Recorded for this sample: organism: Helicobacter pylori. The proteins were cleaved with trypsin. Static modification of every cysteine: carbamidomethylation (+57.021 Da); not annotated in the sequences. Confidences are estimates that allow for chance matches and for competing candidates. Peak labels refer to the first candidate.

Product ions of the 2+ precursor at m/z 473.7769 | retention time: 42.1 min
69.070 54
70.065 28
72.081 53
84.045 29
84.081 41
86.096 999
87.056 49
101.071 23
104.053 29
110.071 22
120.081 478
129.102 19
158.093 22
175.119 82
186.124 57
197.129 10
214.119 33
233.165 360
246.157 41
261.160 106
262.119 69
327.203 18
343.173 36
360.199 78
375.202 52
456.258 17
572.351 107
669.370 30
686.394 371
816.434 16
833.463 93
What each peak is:
  72.081 immonium V
  86.096 immonium L/I
  87.056 immonium N
  120.081 immonium F
  158.093 y1-NH3
  175.119 y1
  186.124 int. NV-CO
  214.119 int. NV
  233.165 a2
  246.157 y2
  261.160 b2
  262.119 int. FN
  327.203 int. NVL
  343.173 y3-NH3
  360.199 y3
  375.202 b3
  456.258 b4-H2O
  572.351 y5
  669.370 y6-NH3
  686.394 y6
  816.434 y7-NH3
  833.463 y7
Candidates:
- IFNVLNAR (confident)
Modified residues: none
Elemental formula: C43H71N13O11
Mass error: -0.4 ppm
Share of listed intensity explained: 93%
Bond coverage: 6 of 7
Precursor neutral mass: 945.539 Da
Order not shown by the fragments: V4-L5